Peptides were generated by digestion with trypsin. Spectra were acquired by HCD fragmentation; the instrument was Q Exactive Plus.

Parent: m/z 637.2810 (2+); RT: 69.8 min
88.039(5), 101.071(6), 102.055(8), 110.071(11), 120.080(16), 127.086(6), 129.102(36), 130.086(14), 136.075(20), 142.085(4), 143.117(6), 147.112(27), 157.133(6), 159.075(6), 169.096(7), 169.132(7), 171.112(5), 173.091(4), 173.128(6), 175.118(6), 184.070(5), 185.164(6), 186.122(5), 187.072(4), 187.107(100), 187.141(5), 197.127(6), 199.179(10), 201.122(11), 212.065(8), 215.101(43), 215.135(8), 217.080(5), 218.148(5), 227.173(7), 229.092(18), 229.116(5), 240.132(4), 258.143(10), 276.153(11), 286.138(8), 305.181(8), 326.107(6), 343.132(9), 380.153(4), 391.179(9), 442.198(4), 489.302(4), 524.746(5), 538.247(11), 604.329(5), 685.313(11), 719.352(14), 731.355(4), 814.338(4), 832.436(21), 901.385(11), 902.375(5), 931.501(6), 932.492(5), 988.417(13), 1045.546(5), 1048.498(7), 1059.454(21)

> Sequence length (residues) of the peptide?
11 amino acid residues.

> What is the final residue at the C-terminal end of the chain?
That is lysine (K).

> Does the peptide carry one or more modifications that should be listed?
No, there is none to report.

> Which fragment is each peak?
147.11 -> y1, 276.15 -> y2, 391.18 -> y3, 538.25 -> y4, 685.31 -> y5, 901.39 -> y7, 988.42 -> y8, 1059.45 -> y9, 215.10 -> b2, 286.14 -> b3, 129.10 -> y1-H2O, 130.09 -> y1-NH3, 88.04 -> a1, 187.11 -> a2, 258.14 -> a3, 143.12 -> internal VA-CO, 159.08 -> internal AS, 171.11 -> internal VA, 217.08 -> internal SE, 102.06 -> imm. E, 120.08 -> imm. F

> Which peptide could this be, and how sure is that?
DVASSEFFDEK [99%]